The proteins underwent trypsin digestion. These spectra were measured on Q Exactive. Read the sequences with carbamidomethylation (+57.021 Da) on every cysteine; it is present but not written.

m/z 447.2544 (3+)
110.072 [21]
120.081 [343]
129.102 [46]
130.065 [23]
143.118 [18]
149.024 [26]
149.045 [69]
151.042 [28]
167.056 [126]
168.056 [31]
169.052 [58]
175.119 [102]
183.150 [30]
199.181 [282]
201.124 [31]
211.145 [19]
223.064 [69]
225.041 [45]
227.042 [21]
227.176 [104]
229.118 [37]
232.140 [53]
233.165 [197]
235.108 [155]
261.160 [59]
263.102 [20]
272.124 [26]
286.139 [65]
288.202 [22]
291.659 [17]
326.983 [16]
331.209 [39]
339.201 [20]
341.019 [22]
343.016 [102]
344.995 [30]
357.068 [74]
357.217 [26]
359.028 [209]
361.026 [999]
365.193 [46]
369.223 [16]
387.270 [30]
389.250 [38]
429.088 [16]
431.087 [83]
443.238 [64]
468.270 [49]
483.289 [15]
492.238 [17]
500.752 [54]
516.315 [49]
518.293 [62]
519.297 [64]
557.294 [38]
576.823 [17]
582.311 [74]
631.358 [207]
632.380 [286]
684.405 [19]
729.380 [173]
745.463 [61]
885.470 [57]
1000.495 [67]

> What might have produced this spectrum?
1. ILLDGVFNHVGR (99%)

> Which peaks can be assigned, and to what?
110.072 -> immonium H, 120.081 -> immonium F, 175.119 -> y1, 199.181 -> a2, 227.176 -> b2, 232.140 -> y2, 272.124 -> internal DGV, 286.139 -> internal LDG, 291.659 -> y5²⁺, 331.209 -> y3, 365.193 -> y6²⁺, 443.238 -> y8²⁺, 468.270 -> y4, 492.238 -> y9-NH3²⁺, 500.752 -> y9²⁺, 557.294 -> y10²⁺, 582.311 -> y5, 729.380 -> y6, 885.470 -> y8, 1000.495 -> y9

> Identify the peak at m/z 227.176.
m/z 227.176 is labelled b2, which refers to the first 2 residues (IL), charge 1+.